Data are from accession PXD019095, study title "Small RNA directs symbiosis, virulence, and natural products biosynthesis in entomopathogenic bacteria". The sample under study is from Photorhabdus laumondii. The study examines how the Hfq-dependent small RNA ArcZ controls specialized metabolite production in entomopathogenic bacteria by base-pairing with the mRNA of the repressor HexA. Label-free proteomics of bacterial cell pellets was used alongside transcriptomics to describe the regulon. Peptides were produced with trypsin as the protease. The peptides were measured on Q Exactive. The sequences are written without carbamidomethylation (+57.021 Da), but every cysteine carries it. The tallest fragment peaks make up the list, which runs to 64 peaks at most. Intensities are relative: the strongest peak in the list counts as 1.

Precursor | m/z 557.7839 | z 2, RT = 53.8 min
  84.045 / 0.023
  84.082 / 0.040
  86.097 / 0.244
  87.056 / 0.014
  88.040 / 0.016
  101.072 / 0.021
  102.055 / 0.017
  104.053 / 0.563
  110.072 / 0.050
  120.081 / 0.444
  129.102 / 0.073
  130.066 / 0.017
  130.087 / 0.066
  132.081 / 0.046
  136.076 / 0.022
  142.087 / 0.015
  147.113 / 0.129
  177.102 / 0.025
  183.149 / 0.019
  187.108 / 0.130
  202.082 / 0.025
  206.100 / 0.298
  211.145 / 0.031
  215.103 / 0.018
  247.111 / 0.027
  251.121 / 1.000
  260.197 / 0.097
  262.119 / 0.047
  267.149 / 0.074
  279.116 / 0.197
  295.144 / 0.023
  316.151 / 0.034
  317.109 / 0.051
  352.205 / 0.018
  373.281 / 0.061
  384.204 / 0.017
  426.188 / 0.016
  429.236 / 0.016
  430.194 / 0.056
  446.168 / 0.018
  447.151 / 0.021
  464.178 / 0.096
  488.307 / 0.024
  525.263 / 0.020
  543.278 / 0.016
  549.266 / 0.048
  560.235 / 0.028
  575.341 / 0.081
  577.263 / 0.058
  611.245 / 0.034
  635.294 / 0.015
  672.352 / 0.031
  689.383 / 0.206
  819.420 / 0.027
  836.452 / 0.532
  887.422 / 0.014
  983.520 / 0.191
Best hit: MFFNSDILK
Certainty: firm, 99%
Competing matches: none found
Modified residues: none; Formula: C52H79N11O14S; Error: +0.3 ppm; Intensity explained: 82%; Cleavages seen: 8 of 8; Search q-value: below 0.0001; From protein: Alpha/beta fold hydrolase (GPY51_00745, A0A6L9JER7); Residues: 196-204; Order taken from the database: none
Identified fragments: 251.12 a2 | 104.05 Imm-M | 836.45 y7 | 120.08 Imm-F | 86.10 Imm-L/I | 689.38 y6 | 279.12 b2 | 983.52 y8 | 147.11 y1 | 260.20 y2 | 464.18 internal FNSD | 575.34 y5 | 267.15 internal FF-28 | 129.10 y1-18 | 130.09 y1-17 | 373.28 y3 | 430.19 internal NSDI | 317.11 internal NSD | 549.27 parent-17^2 | 262.12 internal FN | 84.08 Imm-K-17 | 316.15 internal SDI | 672.35 y6-17 | 819.42 y7-17 | 202.08 internal NS | 488.31 y4 | 295.14 internal FF | 426.19 b3 | 429.24 internal SDIL | 88.04 Imm-D | 87.06 Imm-N